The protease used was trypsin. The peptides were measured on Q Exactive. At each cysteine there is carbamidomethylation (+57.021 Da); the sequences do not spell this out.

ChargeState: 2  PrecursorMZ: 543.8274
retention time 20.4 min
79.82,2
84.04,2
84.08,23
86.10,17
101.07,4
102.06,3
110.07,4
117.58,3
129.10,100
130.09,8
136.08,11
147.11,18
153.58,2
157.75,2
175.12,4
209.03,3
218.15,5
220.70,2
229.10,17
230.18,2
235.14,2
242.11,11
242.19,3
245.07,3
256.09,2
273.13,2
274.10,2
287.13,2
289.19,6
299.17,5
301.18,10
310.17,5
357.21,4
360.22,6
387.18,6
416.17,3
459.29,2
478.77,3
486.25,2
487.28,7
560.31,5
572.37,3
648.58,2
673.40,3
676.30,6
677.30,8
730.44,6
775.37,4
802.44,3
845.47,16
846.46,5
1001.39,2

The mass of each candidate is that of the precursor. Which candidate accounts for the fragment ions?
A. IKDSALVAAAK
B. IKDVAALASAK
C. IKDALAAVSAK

IKDSALVAAAK, listed as A. Number of matched b and y ions: 11 for A, 7 for B and 7 for C.

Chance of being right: 0.99
Peaks accounted for:
m/z 147.11: y1+
m/z 218.15: y2+
m/z 289.19: y3+
m/z 360.22: y4+
m/z 459.29: y5+
m/z 572.37: y6+
m/z 730.44: y8+
m/z 845.47: y9+
m/z 487.28: y10++
m/z 242.19: b2+
m/z 357.21: b3+
m/z 129.10: y1-H2O+
m/z 130.09: y1-NH3+
m/z 478.77: y10-NH3++
m/z 256.09: internal-DSA-H2O
m/z 274.10: internal-DSA
m/z 387.18: internal-DSAL
m/z 84.08: imm K-NH3
m/z 86.10: imm L/I